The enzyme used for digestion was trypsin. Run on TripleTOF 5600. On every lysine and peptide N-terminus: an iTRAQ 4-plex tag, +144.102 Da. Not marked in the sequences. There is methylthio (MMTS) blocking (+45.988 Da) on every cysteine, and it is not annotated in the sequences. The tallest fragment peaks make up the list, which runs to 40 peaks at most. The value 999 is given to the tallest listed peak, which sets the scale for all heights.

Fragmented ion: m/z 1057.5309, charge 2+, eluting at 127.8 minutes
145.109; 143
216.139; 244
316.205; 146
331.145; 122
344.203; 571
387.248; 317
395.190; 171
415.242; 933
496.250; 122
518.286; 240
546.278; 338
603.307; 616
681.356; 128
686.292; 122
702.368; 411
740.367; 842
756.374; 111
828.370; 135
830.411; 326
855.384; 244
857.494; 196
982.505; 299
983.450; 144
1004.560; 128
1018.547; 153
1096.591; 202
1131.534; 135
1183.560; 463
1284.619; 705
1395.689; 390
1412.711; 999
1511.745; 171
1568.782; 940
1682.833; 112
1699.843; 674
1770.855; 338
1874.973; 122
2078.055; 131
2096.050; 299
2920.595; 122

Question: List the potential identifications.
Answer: AQAMGVQTSIQDMLTYGR
Est. probability: 0.99
Runners-up: -

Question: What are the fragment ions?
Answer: 496.25 -> y(4); 740.37 -> y(6); 983.45 -> y(8); 1183.56 -> y(10); 1284.62 -> y(11); 1412.71 -> y(12); 1511.75 -> y(13); 756.37 -> y(13)++; 1568.78 -> y(14); 1699.84 -> y(15); 1770.86 -> y(16); 344.20 -> b(2); 415.24 -> b(3); 546.28 -> b(4); 603.31 -> b(5); 702.37 -> b(6); 316.21 -> a(2); 387.25 -> a(3); 518.29 -> a(4); 145.11 -> tag ion

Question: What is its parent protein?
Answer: Sulfite reductase [NADPH] flavoprotein alpha-component (DN052_11835, A0A2W1K3P6), residues 80 to 97.

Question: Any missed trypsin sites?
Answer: No site was missed.

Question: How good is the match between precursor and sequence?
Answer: Theoretical m/z 1057.5282; mass error +2.6 ppm.